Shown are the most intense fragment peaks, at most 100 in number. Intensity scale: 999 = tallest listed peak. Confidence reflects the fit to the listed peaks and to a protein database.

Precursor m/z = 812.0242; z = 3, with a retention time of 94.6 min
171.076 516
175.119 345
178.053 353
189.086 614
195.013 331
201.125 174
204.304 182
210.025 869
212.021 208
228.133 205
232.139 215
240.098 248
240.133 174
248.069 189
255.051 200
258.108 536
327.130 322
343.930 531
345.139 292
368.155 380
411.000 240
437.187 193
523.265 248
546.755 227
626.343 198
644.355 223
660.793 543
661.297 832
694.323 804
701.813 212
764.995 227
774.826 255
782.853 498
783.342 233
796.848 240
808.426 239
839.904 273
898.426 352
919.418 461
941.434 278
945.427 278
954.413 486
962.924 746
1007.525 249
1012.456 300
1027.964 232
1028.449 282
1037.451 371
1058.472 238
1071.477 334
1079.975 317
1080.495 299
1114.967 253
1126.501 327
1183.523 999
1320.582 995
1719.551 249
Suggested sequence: STSSFSC(cam)LSR(cit)HGGGGGGFGGGGFGSR
Certainty: fairly high
Theoretical neutral mass: 2433.0516 Da | Species: Homo sapiens | Observed mass: 2433.051 Da
Annotated peaks:
- b2-H2O, 171.08
- y1, 175.12
- b2, 189.09
- LS internal, 201.13
- SC(cam) internal, 248.07
- b3-H2O, 258.11
- b4-H2O, 345.14
- y5, 523.27
- y16²⁺, 660.79
- y16²⁺ iso1, 661.30
- y8, 694.32
- y18²⁺, 782.85
- y20²⁺, 919.42
- y21-NH3²⁺, 954.41
- y21²⁺, 962.92
- y12, 1012.46
- y23²⁺, 1079.98
- y24-NH3²⁺, 1114.97
- y14, 1126.50
- y15, 1183.52
- y16, 1320.58

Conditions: Species listed for the study: Homo sapiens and Mus musculus. Proteolytic enzyme: trypsin. The mass spectrometer used for acquisition was Q Exactive.